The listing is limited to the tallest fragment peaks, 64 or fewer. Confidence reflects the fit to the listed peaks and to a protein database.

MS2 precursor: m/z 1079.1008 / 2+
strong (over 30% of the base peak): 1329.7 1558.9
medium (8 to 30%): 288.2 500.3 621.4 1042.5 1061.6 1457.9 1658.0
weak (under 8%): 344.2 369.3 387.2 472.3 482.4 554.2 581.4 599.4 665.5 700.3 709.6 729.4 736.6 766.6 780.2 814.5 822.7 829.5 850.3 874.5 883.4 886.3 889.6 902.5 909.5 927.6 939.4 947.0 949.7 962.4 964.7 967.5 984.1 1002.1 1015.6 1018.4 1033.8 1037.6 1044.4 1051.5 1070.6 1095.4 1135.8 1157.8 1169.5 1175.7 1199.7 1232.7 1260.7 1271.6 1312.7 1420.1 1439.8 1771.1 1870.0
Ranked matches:
#1 GVTELVTKPGLVNLDFADIR, probability 0.99
Mods: none | Elemental formula: C97H161N25O30 | Precursor mass error: +1.4 ppm | Explained intensity: 64%
Fragment matches:
m/z 288.2: y2
m/z 369.3: b4-H2O
m/z 387.2: b4
m/z 472.3: a5
m/z 482.4: b5-H2O
m/z 500.3: b5
m/z 581.4: b6-H2O
m/z 599.4: b6
m/z 621.4: y5
m/z 665.5: y12²⁺
m/z 700.3: b7
m/z 729.4: y13²⁺
m/z 780.2: y14²⁺
m/z 829.5: y15²⁺
m/z 964.7: b10-H2O
m/z 1157.8: y10-H2O
m/z 1175.7: y10
m/z 1232.7: y11
m/z 1312.7: y12-NH3
m/z 1329.7: y12
m/z 1439.8: y13-H2O
m/z 1457.9: y13
m/z 1558.9: y14
m/z 1658.0: y15
m/z 1771.1: y16
m/z 1870.0: b18

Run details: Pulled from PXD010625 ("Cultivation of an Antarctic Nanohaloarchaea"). The digesting enzyme was trypsin. These spectra were measured on Orbitrap Fusion Lumos. Fragments were measured at unit resolution, so match them within 0.5 m/z.